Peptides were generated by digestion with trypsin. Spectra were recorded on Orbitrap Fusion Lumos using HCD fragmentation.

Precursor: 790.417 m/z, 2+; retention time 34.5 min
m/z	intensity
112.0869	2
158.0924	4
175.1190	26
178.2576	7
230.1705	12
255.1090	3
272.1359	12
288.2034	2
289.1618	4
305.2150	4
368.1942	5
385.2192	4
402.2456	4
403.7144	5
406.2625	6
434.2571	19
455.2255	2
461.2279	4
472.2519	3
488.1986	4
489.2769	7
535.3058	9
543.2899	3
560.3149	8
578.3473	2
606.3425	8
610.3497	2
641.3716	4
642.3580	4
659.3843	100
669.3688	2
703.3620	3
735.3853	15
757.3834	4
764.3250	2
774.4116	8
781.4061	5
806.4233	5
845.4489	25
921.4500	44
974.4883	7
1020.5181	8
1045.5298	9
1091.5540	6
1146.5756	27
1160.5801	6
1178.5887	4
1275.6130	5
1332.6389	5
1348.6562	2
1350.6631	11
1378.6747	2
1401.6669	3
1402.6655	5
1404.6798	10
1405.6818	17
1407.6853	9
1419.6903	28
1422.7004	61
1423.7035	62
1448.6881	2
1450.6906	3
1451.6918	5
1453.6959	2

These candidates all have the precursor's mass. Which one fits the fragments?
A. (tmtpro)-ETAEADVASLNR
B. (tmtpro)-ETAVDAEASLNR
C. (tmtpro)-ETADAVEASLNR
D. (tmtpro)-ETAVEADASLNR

Best fit: A

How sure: 99%
Matched peaks: y6+ (659.3843), b6+ (921.4500), y11+ (1146.5756), y1+ (175.1190), y8+ (845.4489), b1+ (434.2571), b4+ (735.3853), y2-NH3+ (272.1359), b2+ (535.3058), y10+ (1045.5298), b3+ (606.3425), y7+ (774.4116), b7+ (1020.5181), y5+ (560.3149), y4+ (489.2769), y9+ (974.4883), b9-H2O+ (1160.5801), a1+ (406.2625), b8+ (1091.5540), prec-H2O++ (781.4061), b5+ (806.4233), b9+ (1178.5887), y1-NH3+ (158.0924), intact tag (305.2150), y2+ (289.1618), y3+ (402.2456), y6-NH3+ (642.3580), y3-NH3+ (385.2192), y6-H2O+ (641.3716), y7-NH3+ (757.3834), y5-NH3+ (543.2899), y4-NH3+ (472.2519), Imm-R-NH3 (112.0869), a3+ (578.3473)